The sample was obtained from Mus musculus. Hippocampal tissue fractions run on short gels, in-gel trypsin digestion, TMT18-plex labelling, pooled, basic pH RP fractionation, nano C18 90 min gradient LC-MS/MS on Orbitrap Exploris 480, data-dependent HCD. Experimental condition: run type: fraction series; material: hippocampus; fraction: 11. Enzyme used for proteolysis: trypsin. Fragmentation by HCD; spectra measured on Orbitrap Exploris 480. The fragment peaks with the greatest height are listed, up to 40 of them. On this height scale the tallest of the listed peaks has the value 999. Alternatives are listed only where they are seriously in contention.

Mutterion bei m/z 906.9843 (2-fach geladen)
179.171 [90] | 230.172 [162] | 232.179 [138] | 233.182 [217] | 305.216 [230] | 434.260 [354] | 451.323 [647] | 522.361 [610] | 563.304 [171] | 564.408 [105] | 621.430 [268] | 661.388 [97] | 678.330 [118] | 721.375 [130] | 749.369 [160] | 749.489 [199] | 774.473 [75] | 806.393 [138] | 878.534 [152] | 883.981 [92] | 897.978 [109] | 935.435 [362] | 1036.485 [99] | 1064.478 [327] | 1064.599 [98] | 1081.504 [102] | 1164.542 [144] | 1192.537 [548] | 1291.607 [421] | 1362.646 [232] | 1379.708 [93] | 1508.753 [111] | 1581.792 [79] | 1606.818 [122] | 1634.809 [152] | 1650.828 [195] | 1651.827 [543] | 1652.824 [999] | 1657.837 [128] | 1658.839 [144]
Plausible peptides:
1. [TMTpro]-EEDQEEAAK[TMTpro]R [0.90]
Modifications: a TMTpro tag on the N-terminus and a TMTpro tag on K9
Calculated monoisotopic mass: 1811.9511 Da
Intensity explained: 26%
Source protein: Ribosome biogenesis regulatory protein homolog (Rrs1, Q9CYH6)
Species: Mus musculus
Observed mass: 1811.954 Da
Annotated peaks:
| m/z | ion |
|---|---|
| 305.22 | tag ion |
| 434.26 | b1 |
| 563.30 | b2 |
| 678.33 | b3 |
| 749.49 | y4 |
| 806.39 | b4 |
| 878.53 | y5 |
| 897.98 | precursor-H2O²⁺ |
| 935.44 | b5 |
| 1036.49 | a6 |
| 1064.48 | b6 |
| 1379.71 | y9 |